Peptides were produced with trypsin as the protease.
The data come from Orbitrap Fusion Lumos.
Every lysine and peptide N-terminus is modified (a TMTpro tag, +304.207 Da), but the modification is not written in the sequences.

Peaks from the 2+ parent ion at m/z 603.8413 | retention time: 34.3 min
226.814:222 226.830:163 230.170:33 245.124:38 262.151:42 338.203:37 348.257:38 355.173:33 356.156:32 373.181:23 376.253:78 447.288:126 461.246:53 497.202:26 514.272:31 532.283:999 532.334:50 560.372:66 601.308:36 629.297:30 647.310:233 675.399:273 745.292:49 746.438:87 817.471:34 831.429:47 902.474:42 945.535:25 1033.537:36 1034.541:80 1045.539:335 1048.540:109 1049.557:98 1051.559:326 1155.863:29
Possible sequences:
* AALN[Deamidated]AAQSR: confident
PTMs: deamidation on N4; Calculated mass: 1205.6689 Da; Precursor mass error: -0.7 ppm; Matched intensity: 56%; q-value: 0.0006; Protein match: Putative Zn-dependent protease (tldD, Q6MPA1); Position in protein: 79-87; Neutral mass: 1205.668 Da; Residues whose order the peaks leave open: S8-R9
Explained peaks: 262.151 -> y2 | 461.246 -> y4 | 532.283 -> y5 | 647.310 -> y6 | 831.429 -> y8 | 376.253 -> b1 | 447.288 -> b2 | 560.372 -> b3 | 675.399 -> b4 | 746.438 -> b5 | 817.471 -> b6 | 945.535 -> b7 | 245.124 -> y2-NH3 | 373.181 -> y3-NH3 | 514.272 -> y5-H2O | 629.297 -> y6-H2O | 348.257 -> a1